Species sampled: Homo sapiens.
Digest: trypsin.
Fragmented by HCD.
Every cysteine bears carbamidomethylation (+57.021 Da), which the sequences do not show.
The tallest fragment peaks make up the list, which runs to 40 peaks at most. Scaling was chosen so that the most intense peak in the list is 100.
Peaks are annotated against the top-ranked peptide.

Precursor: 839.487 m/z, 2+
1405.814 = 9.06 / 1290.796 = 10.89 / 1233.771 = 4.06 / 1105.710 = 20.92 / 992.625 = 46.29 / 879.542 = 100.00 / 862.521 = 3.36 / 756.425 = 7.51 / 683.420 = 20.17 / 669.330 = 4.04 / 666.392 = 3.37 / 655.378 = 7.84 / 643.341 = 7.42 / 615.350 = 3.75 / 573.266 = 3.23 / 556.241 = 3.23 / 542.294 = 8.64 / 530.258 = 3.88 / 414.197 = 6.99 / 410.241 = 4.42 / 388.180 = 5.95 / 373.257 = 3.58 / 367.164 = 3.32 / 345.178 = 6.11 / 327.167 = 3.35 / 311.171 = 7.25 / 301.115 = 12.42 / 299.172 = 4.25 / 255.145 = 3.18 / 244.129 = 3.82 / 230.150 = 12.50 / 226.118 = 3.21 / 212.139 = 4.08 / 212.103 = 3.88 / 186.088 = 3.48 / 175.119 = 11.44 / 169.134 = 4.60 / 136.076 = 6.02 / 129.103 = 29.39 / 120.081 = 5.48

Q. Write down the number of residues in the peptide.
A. 15 residues in total.

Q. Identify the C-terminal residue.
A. R (arginine).

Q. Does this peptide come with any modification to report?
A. Yes, report carbamylation on the N-terminus.

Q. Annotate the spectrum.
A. 175.12 is y1+, 186.09 is int. GQ, 212.10 is int. PN, 244.13 is int. KD, 255.15 is b2-H2O+, 299.17 is int. GQI, 301.12 is int. DGQ, 311.17 is int. VPN, 373.26 is y3+, 388.18 is b3+, 410.24 is int. VPNV, 414.20 is int. DGQI, 556.24 is b5-NH3+, 573.27 is b5+, 666.39 is y6-NH3+, 669.33 is b6-NH3+, 683.42 is y6+, 862.52 is y8-NH3+, 879.54 is y8+, 992.63 is y9+, 1105.71 is y10+, 1233.77 is y11+, 1290.80 is y12+, 1405.81 is y13+

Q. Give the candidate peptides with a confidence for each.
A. {"[+43.0058]-TKDGQILPVPNVVVR": "very high"}